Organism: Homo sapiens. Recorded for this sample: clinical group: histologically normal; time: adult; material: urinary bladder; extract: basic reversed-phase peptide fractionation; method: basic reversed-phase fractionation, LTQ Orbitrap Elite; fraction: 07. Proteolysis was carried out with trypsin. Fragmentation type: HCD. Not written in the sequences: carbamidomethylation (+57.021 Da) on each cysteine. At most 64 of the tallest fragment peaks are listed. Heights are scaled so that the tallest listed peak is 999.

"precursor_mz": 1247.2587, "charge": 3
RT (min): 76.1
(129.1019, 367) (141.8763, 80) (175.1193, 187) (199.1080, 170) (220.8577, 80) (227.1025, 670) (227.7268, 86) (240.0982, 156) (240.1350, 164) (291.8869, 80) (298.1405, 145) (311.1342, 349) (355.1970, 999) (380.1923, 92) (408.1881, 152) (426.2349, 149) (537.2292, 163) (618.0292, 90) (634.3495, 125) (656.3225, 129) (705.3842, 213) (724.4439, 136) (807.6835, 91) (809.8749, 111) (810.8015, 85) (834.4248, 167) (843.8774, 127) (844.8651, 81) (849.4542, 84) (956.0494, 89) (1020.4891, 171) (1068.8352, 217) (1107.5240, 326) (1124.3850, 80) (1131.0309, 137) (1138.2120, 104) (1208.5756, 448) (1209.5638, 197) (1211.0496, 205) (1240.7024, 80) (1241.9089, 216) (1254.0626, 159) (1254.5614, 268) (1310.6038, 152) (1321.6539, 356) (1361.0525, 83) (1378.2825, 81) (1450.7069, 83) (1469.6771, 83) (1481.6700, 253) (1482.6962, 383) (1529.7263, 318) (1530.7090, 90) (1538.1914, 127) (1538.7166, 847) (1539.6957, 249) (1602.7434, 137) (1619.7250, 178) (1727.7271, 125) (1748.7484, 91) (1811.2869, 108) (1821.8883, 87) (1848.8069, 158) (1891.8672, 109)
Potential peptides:
1. (-17.03)-QQAPEKPGEATLSCGLLQTEHCLTSGEEASTSALR (prob. 99%)
Elemental formula: C154H251N45O59S2 | Precursor mass error: +2.1 ppm | Intensity explained: 47% | Protein: Transforming acidic coiled-coil-containing protein 2 (TACC2, O95359) | Position in protein: 1144-1178 | Taxon: Homo sapiens | Precursor neutral mass: 3738.754 Da | Order not fixed by the main ion series: Q1-Q2, P7-T11, S13-Q18, T19-E20, G26-E27, S30-L34
Marked peaks:
* 175.1193 = y1
* 240.0982 = b2
* 298.1405 = int. APE
* 311.1342 = b3
* 355.1970 = int. PEK
* 380.1923 = a4
* 408.1881 = b4
* 426.2349 = int. APEK
* 537.2292 = b5
* 634.3495 = y6
* 705.3842 = y7
* 809.8749 = y15^2
* 834.4248 = y8
* 1020.4891 = y10
* 1107.5240 = y11
* 1208.5756 = y12
* 1254.0626 = y23^2
* 1254.5614 = y23^2 isotope
* 1310.6038 = y24^2
* 1321.6539 = y13
* 1481.6700 = y14
* 1529.7263 = y29-NH3^2
* 1538.1914 = y29^2
* 1848.8069 = y17